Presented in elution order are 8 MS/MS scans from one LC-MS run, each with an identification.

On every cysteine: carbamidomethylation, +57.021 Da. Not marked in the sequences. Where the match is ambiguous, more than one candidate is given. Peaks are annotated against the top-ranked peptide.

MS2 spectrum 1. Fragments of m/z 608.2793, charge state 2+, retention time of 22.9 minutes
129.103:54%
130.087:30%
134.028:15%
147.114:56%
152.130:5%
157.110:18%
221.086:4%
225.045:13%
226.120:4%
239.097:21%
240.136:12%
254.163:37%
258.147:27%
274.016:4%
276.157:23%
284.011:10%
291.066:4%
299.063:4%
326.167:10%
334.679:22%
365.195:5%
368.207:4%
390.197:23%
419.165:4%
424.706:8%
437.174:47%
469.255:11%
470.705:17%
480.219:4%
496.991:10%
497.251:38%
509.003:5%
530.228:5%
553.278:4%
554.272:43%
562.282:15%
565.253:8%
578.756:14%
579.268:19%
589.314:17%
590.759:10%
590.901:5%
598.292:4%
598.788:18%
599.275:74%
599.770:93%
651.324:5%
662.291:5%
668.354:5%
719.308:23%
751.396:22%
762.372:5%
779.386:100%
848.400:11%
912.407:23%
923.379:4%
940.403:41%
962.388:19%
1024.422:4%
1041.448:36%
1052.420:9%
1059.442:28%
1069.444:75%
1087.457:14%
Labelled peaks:
y1-H2O 129.103
y1-NH3 130.087
y1 147.114
b2 254.163
y2-H2O 258.147
y2 276.157
b7(2+) 326.167
b4 368.207
y3-NH3 419.165
a5 469.255
b9(2+) 470.705
b5-NH3 480.219
b5 497.251
y10(2+) 530.228
b6 554.272
prec-H2O(2+) 599.275
prec-NH3(2+) 599.770
b7 651.324
y5 662.291
y6 719.308
a9 912.407
b9-NH3 923.379
b9 940.403
y9 962.388
y10-H2O 1041.448
b10-NH3 1052.420
y10 1059.442
b10 1069.444
Hits:
- RPGGEGPQ(+0.98)CEK: 0.99
Formula: C48H78N16O19S
Calculated monoisotopic mass: 1214.5350 Da
Cleavages seen: 8 of 10
Protein: Histone PARylation factor 1 (HPF1, Q9NWY4)
Residues: 9-19
Neutral mass: 1214.544 Da

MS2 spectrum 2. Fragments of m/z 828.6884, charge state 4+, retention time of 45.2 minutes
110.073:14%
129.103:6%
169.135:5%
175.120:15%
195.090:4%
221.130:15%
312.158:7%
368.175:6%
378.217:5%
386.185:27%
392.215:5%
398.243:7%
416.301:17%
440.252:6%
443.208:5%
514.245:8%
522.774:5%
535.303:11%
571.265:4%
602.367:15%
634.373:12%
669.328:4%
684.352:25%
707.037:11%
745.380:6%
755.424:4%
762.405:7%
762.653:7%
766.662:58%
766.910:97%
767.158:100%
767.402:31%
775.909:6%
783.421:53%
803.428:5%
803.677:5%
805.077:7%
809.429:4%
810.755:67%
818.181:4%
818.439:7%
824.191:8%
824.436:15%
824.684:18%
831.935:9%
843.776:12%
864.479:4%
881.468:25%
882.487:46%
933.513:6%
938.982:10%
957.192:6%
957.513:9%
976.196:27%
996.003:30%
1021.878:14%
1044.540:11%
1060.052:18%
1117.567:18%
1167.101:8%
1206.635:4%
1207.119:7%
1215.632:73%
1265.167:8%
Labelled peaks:
Imm-H 110.073
y1 175.120
int HG 195.090
a2 221.130
int PVD 312.158
b3-H2O 368.175
b3 386.185
b8(2+) 392.215
y3 416.301
int PVDK 440.252
b4 443.208
b5 514.245
y9(2+) 522.774
b6 571.265
y5 602.367
int PVDKND 669.328
b7 684.352
y18(3+) 707.037
y19(3+) 745.380
a8 755.424
y28(4+) 766.662
b15-H2O(2+) 766.910
b15-NH3(2+) 767.402
b15(2+) 775.909
b8 783.421
y13(2+) 803.428
y21(3+) 810.755
y7 818.439
prec-H2O(4+) 824.191
prec-NH3(4+) 824.436
prec-NH3(4+) isotope 824.684
y14(2+) 831.935
y22(3+) 843.776
b9-H2O 864.479
y15(2+) 881.468
b9 882.487
y16(2+) 938.982
y27(3+) 976.196
y17(2+) 996.003
y28(3+) 1021.878
y9 1044.540
y18(2+) 1060.052
y19(2+) 1117.567
y20(2+) 1167.101
y21-NH3(2+) 1207.119
y21(2+) 1215.632
y22(2+) 1265.167
Hits:
- TFHGAGLVVPVDKNDVGYRELPETDADLKR: 0.99
Formula: C146H231N41O47
Calculated monoisotopic mass: 3310.6946 Da
Cleavages seen: 21 of 29
Protein: Histone PARylation factor 1 (HPF1, Q9NWY4)
Residues: 221-250
Neutral mass: 3310.724 Da

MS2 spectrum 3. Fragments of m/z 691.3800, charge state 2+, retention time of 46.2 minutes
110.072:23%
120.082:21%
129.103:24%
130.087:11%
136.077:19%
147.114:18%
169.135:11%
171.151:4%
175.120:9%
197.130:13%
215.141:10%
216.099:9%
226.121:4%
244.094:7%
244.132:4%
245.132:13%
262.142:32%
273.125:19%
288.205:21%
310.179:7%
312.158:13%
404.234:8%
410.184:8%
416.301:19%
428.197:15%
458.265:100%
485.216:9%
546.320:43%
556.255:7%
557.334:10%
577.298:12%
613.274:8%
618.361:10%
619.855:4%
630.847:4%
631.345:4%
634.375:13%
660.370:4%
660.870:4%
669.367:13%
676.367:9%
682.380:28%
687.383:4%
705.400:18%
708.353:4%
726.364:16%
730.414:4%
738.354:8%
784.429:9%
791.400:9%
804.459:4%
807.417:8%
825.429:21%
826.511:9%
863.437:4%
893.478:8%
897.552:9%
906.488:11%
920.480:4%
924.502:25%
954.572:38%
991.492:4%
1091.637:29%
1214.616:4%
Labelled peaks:
Imm-H 110.072
Imm-F 120.082
y1-H2O 129.103
y1-NH3 130.087
y1 147.114
int VP-CO 169.135
int VP 197.130
y2-H2O 244.132
y2 262.142
b2-H2O 273.125
int PVD 312.158
b3-H2O 410.184
b3 428.197
y4 458.265
b4 485.216
y11(2+) 546.320
b5 556.255
y5 557.334
b6 613.274
y12(2+) 619.855
prec-H2O(2+) 682.380
b7-H2O 708.353
b7 726.364
b8-H2O 807.417
b8 825.429
y8 826.511
y9 897.552
b9-H2O 906.488
b9 924.502
y10 954.572
y11 1091.637
Hits:
- (+42.01)-TFHGAGLVVPVDK: 0.99
Formula: C64H100N16O18
Calculated monoisotopic mass: 1380.7402 Da
Cleavages seen: 11 of 12
Protein: Histone PARylation factor 1 (HPF1, Q9NWY4)
Residues: 221-233
Neutral mass: 1380.745 Da

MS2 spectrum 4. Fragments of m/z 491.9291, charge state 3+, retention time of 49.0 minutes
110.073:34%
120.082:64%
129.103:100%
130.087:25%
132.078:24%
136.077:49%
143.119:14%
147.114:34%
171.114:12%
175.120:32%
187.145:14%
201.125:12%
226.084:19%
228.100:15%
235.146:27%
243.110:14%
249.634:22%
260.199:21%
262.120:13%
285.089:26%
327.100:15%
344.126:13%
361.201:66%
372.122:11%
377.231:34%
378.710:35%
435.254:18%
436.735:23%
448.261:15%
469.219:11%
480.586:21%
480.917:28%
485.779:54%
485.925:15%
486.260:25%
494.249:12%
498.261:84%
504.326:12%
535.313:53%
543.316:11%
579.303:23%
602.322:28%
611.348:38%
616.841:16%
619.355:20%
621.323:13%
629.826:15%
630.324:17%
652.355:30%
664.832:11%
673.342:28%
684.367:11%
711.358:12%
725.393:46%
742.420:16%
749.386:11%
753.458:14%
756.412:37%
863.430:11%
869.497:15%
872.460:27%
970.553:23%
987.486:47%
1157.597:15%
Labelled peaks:
Imm-H 110.073
Imm-F 120.082
int GL-CO 143.119
int GL 171.114
y1 175.120
b5-H2O(2+) 235.146
y3(2+) 249.634
int FN 262.120
y2 361.201
y6(2+) 436.735
prec-H2O(3+) 485.925
prec-NH3(3+) 486.260
y7(2+) 494.249
y3 498.261
y9(2+) 579.303
b6 602.322
y4 611.348
y10(2+) 629.826
y10(2+) isotope 630.324
y11-NH3(2+) 664.832
y11(2+) 673.342
y5 725.393
b7 749.386
b8 863.430
y6 872.460
y7 987.486
y9 1157.597
Hits:
- KSTGLN(+0.98)FNLHWR: 0.99
Formula: C67H100N20O18
Calculated monoisotopic mass: 1472.7524 Da
Cleavages seen: 10 of 11
Protein: Histone PARylation factor 1 (HPF1, Q9NWY4)
Residues: 96-107
Neutral mass: 1472.765 Da

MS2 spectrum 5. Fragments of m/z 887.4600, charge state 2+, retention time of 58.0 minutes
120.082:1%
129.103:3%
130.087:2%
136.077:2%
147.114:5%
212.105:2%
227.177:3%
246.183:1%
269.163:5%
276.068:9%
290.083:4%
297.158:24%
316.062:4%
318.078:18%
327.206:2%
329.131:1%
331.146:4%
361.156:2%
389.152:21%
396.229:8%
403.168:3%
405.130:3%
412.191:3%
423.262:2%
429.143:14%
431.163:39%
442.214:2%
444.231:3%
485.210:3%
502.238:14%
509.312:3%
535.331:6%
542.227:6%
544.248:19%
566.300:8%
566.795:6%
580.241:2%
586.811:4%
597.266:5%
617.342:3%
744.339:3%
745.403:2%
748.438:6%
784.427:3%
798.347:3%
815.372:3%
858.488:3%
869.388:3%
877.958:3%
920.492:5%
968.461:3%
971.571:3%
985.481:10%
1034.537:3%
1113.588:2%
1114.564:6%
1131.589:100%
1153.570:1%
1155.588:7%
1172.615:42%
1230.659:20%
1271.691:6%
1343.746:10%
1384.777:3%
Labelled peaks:
Imm-F 120.082
y1-H2O 129.103
y1-NH3 130.087
y1 147.114
int PN 212.105
int II 227.177
y2 246.183
y5 535.331
y11(2+) 566.300
int PNGDNV 597.266
y7 748.438
y9 920.492
y10 1034.537
y11-H2O 1113.588
y11-NH3 1114.564
y11 1131.589
y12 1230.659
y13 1343.746
Hits:
- (+43.01)-NCIIVPNGDNVFAAVK: 0.99
Formula: C77H124N22O24S
Calculated monoisotopic mass: 1772.8880 Da
Cleavages seen: 9 of 15
Neutral mass: 1772.905 Da

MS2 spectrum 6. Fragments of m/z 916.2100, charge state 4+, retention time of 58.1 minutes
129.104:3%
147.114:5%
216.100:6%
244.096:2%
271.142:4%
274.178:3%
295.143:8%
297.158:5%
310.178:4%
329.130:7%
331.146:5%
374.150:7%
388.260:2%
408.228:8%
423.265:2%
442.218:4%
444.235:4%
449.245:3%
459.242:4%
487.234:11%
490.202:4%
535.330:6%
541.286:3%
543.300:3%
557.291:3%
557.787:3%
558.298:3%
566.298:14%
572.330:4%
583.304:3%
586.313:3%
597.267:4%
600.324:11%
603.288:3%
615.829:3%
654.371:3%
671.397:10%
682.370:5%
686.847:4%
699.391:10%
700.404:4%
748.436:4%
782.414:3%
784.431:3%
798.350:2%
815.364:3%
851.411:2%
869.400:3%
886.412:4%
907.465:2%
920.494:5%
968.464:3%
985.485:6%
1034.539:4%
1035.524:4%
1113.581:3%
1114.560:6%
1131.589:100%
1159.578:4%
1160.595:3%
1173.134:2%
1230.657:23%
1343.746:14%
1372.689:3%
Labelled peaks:
y1-H2O 129.104
y1 147.114
int NE-CO 216.100
int NE 244.096
y4 388.260
y5 535.330
y11-H2O(2+) 557.291
y11-NH3(2+) 557.787
y11(2+) 566.298
int PNGDNV 597.267
y12(2+) 615.829
y7 748.436
y9 920.494
y10 1034.539
y11-H2O 1113.581
y11-NH3 1114.560
y11 1131.589
y12 1230.657
y13 1343.746
Hits:
- (+42.01)-DSPDEFPVYVGINEAKKNCIIVPNGDNVFAAVK: 0.90
Formula: C164H253N41O52S
Calculated monoisotopic mass: 3660.8134 Da
Cleavages seen: 9 of 32
Protein: Histone PARylation factor 1 (HPF1, Q9NWY4)
Residues: 134-166
Neutral mass: 3660.811 Da

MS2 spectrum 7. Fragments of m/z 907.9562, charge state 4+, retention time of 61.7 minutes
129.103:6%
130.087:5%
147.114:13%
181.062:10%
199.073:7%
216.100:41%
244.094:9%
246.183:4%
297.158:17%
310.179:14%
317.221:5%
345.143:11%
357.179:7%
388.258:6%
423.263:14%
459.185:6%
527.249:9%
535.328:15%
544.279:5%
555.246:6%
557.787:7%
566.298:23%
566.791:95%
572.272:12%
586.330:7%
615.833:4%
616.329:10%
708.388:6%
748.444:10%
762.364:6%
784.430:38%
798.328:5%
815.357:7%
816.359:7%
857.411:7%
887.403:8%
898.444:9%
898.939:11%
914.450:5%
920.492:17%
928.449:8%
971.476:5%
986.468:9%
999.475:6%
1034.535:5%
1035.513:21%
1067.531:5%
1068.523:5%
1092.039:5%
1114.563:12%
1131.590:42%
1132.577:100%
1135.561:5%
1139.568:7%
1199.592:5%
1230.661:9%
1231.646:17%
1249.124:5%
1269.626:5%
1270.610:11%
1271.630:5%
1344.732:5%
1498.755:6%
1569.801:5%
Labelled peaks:
y1-H2O 129.103
y1-NH3 130.087
y1 147.114
y2 246.183
y3 317.221
int INE 357.179
y4 388.258
y5 535.328
y11-NH3(2+) 557.787
y11(2+) 566.298
y12(2+) 615.833
y7 748.444
y9 920.492
y10 1034.535
y11-NH3 1114.563
y11 1131.590
y12 1230.661
Hits:
- (+43.01)-DSPDELPVYVGINEAKKNCIIVPNGDNVFAAVK: 0.90
Formula: C160H254N42O52S
Calculated monoisotopic mass: 3627.8243 Da
Cleavages seen: 10 of 32
Protein: Putative histone PARylation factor 1-like (A8MVJ9)
Residues: 135-167
Neutral mass: 3627.796 Da

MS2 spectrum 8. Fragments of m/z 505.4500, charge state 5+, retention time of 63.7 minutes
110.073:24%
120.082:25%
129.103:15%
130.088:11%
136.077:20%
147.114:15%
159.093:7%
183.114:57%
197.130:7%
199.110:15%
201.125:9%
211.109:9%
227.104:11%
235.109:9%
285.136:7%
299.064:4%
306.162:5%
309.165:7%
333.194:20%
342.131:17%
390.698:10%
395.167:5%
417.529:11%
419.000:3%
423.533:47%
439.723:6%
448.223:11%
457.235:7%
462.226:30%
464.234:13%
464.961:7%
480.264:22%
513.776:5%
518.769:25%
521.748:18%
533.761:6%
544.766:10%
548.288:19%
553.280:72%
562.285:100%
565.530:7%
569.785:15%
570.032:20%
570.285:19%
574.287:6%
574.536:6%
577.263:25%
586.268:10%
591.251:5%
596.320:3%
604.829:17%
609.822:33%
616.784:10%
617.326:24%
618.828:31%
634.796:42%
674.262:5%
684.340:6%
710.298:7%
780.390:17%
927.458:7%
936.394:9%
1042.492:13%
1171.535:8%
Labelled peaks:
Imm-H 110.073
Imm-F 120.082
y1-H2O 129.103
y1-NH3 130.088
Imm-Y 136.077
y1 147.114
Imm-W 159.093
y4(2+) 309.165
y2 333.194
int PED 342.131
y5(2+) 390.698
y9(3+) 423.533
y6(2+) 464.234
y3 480.264
y7(2+) 521.748
y8-H2O(2+) 577.263
y8(2+) 586.268
y4 617.326
y9(2+) 634.796
y5 780.390
y6 927.458
y7 1042.492
y8 1171.535
Hits:
- (+42.01)-EVENHYKLSLPEDFYHFWK: 0.98
Formula: C121H163N27O33
Calculated monoisotopic mass: 2522.1907 Da
Cleavages seen: 9 of 18
Protein: Histone PARylation factor 1 (HPF1, Q9NWY4)
Residues: 40-58
Neutral mass: 2522.214 Da

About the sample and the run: Organism of origin: Homo sapiens. The protease used was trypsin. The method of fragmentation was HCD.